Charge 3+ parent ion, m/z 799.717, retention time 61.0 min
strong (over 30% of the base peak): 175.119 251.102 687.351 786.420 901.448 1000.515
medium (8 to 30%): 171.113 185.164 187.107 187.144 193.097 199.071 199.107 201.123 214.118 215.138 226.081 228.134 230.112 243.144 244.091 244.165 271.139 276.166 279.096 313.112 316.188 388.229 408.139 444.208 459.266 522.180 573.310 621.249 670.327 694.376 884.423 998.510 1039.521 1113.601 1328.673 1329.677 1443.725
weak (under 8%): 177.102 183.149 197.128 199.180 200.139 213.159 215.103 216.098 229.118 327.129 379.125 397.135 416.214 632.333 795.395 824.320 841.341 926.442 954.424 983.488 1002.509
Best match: DYENVGYLGGSEIVDVNNANVR (confident, 99%)
Monoisotopic mass: 2396.1244 Da
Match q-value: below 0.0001
Precursor neutral mass: 2396.129 Da
Residues the ladder does not order: D1-Y2, G6-Y7, S11-E12, N20-V21
Annotation: 175.119 is y1; 388.229 is y3; 459.266 is y4; 573.310 is y5; 687.351 is y6; 786.420 is y7; 901.448 is y8; 1000.515 is y9; 1113.601 is y10; 1329.677 is y12; 1443.725 is y14; 279.096 is b2; 408.139 is b3; 522.180 is b4; 621.249 is b5; 841.341 is b7; 954.424 is b8; 670.327 is y6-17; 884.423 is y8-17; 983.488 is y9-17; 824.320 is b7-17; 251.102 is a2; 171.113 is int LG; 185.164 is int IV-28; 187.107 is int VD-28; 213.159 is int IV; 214.118 is int NV; 215.103 is int VD; 216.098 is int EN-28; 226.081 is int EN-18; 228.134 is int LGG; 244.091 is int EN; 271.139 is int NVG

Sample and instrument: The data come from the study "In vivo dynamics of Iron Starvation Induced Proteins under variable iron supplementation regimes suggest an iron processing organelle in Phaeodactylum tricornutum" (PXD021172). Organism of origin: Phaeodactylum tricornutum. Sample details: material: cells. Cleavage enzyme: trypsin. For these measurements the instrument was Q Exactive Plus.